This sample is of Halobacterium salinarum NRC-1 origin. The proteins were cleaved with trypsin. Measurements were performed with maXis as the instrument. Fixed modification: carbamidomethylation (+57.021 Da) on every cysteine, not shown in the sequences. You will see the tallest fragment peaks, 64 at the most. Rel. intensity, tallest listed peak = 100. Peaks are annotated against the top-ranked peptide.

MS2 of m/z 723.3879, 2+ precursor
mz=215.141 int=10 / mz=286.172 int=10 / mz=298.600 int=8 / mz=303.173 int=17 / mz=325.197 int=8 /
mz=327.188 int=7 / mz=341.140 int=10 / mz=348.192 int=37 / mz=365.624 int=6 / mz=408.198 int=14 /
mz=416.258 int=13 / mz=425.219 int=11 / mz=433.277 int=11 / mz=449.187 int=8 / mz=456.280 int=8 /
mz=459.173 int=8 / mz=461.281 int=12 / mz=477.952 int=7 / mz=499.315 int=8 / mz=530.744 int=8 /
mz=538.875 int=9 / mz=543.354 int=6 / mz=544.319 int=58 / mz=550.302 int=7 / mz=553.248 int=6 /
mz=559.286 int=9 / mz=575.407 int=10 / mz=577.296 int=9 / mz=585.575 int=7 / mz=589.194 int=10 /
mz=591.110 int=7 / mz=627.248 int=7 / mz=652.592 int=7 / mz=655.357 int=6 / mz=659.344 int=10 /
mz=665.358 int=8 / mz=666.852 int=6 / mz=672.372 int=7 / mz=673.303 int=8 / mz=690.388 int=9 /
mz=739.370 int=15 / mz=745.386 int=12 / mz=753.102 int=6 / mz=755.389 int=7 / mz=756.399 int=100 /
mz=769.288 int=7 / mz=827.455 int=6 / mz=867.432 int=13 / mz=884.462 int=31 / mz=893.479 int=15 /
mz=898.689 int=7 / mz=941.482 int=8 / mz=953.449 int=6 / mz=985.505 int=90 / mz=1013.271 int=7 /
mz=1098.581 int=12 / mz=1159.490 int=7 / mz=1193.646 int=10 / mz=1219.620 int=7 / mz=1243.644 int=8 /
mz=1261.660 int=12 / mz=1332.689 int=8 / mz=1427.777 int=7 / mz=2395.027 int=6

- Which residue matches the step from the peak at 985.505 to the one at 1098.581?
  The distance between the peaks is 113.076, which fits the residue mass of leucine or isoleucine (L/I), 113.084.

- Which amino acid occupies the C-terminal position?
  Arginine (R)

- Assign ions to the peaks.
  215.14 int LT
348.19 b3
416.26 y3
433.28 a4
461.28 b4
544.32 y4
659.34 y5
666.85 y11++
672.37 b6-H2O
690.39 b6
739.37 y6-NH3
756.40 y6
867.43 y7-NH3
884.46 y7
985.51 y8
1098.58 y9
1243.64 y10-H2O
1261.66 y10
1332.69 y11

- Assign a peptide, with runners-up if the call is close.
  IAYLTQPDQQLR (secure)